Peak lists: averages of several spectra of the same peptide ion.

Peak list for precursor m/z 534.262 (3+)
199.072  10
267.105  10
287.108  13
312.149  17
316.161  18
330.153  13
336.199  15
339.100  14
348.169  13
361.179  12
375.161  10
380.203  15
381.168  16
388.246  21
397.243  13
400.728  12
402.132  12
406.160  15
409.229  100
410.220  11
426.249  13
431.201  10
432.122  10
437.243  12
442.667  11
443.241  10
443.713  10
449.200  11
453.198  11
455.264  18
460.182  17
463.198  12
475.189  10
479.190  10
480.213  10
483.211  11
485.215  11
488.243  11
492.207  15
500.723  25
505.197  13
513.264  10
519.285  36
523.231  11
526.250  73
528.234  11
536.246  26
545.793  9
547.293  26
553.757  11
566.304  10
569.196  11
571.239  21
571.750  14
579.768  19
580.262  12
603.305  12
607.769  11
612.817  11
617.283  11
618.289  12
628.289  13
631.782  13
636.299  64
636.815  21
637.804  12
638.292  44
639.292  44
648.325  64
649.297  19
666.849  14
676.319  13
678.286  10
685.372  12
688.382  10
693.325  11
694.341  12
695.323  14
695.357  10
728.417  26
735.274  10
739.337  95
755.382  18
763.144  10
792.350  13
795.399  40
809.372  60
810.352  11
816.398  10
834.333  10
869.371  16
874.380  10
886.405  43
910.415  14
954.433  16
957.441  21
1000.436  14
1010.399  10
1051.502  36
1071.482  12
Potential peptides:
1. ESLLSANFTNDPHR (confidence 99%)
Modifications: none; Formula: C68H105N21O24; Intensity explained: 32%
What each peak is:
  409.229 y3
  638.292 y5
  739.337 y6
  886.405 y7
  443.713 y7 2+
  1000.436 y8
  500.723 y8 2+
  1071.482 y9
  536.246 y9 2+
  579.768 y10 2+
  636.299 y11 2+
  330.153 b3
  443.241 b4
  361.179 y6-H2O 2+
  869.371 y7-NH3
  492.207 y8-NH3 2+
  571.239 y10-NH3 2+
  199.072 b2-H2O
  312.149 b3-H2O
  528.234 prec-H2O 3+
  571.750 y10-NH3 2+ M+1
  580.262 y10 2+ M+1

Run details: Source organism: Zea mays. The method of fragmentation was CID.